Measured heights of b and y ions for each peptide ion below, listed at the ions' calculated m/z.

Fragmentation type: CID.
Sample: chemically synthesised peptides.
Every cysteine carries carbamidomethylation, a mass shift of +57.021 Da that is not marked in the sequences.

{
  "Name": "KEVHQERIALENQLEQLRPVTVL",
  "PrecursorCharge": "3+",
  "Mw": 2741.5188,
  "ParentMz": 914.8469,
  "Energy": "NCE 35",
  "mzs": [258.145,332.218,357.213,376.190,399.266,431.286,454.241,494.272,510.783,528.339,546.301,584.358,602.844,622.331,648.388,667.365,684.440,705.409,724.386,751.373,769.930,788.416,797.524,844.958,861.991,907.474,909.479,925.583,973.508,996.584,1020.559,1030.050,1054.625,1061.105,1091.596,1108.101,1125.134,1156.627,1167.710,1193.664,1204.680,1206.161,1243.198,1256.685,1295.768,1306.219,1307.719,1333.722,1409.811,1447.765,1538.854,1575.824,1651.938,1688.908,1722.975,1817.950,1836.059,1946.009],
  "intensities": [1,1,3,1,1,1,2,5,4,16,6,1,12,3,2,27,27,1,15,5,2,41,14,60,20,4,1,19,23,10,3,44,33,9,5,100,14,2,22,24,4,10,31,8,3,10,12,4,7,1,2,1,1,1,1,1,1,1],
  "assignment": ["b2","y3","b3","b6^2","y7^2","y4","b7^2","b4","b8^2","y5","b9^2","y10^2","b10^2","b5","y11^2","b11^2","y6","y12^2","b12^2","b6","y13^2","b13^2","y7","b14^2","y15^2","b7","b15^2","y8","b16^2","y17^2","b8","b17^2","y9","y18^2","b9","b18^2","y19^2","b19^2","y10","y20^2","b10","b20^2","y21^2","b21^2","y11","b22^2","y22^2","b11","y12","b12","y13","b13","y14","b14","y15","b15","y16","b16"]
}

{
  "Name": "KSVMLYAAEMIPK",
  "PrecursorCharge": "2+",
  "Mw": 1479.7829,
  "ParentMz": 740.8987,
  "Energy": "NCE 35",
  "mzs": [216.134,244.166,315.203,357.250,380.207,397.217,446.243,461.739,488.290,497.257,518.281,559.327,583.801,617.333,667.846,688.370,722.391,759.407,793.428,864.465,922.470,993.507,1035.554,1124.548,1166.595,1237.632,1265.663,1334.685,1352.695],
  "intensities": [1,25,3,4,1,1,5,1,12,1,1,19,3,6,5,17,32,20,9,9,46,21,27,21,15,100,9,3,26],
  "assignment": ["b2","y2","b3","y3","y7^2","b7^2","b4","y8^2","y4","b9^2","y9^2","b5","y10^2","y5","b12^2","y6","b6","y7","b7","b8","y8","b9","y9","b10","y10","b11","y11","b12","y12"]
}

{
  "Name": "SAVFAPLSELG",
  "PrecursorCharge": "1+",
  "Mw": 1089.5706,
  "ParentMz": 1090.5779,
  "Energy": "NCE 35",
  "mzs": [318.166,405.198,405.213,476.250,518.282,573.303,615.335,686.372,686.387,773.419,833.440,902.462,932.509,1003.546,1015.546],
  "intensities": [1,1,1,2,1,1,62,20,20,7,9,42,4,1,100],
  "assignment": ["y3","y4","b4","b5","y5","b6","y6","y7","b7","b8","y8","b9","y9","y10","b10"]
}

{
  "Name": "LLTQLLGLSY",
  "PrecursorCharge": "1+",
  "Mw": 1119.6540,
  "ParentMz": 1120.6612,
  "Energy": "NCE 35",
  "mzs": [328.223,382.197,439.219,456.282,552.303,569.366,665.387,682.450,739.471,793.445,852.555,894.493,939.587,1007.577],
  "intensities": [1,1,1,2,5,6,11,11,8,3,28,5,100,2],
  "assignment": ["b3","y3","y4","b4","y5","b5","y6","b6","b7","y7","b8","y8","b9","y9"]
}

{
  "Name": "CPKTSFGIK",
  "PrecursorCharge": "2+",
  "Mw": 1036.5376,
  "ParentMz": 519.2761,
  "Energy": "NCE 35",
  "mzs": [147.113,232.647,244.120,258.091,260.197,276.163,317.218,361.171,386.186,389.681,390.734,439.261,464.287,487.233,551.319,574.265,652.366,721.334,778.355,780.461,877.514,891.439],
  "intensities": [3,1,2,23,6,8,9,2,7,5,100,37,17,27,25,4,73,10,46,91,9,72],
  "assignment": ["y1","y4^2","b4^2","b2","y2","y5^2","y3","b6^2","b3","b7^2","y7^2","y8^2","y4","b4","y5","b5","y6","b6","b7","y7","y8","b8"]
}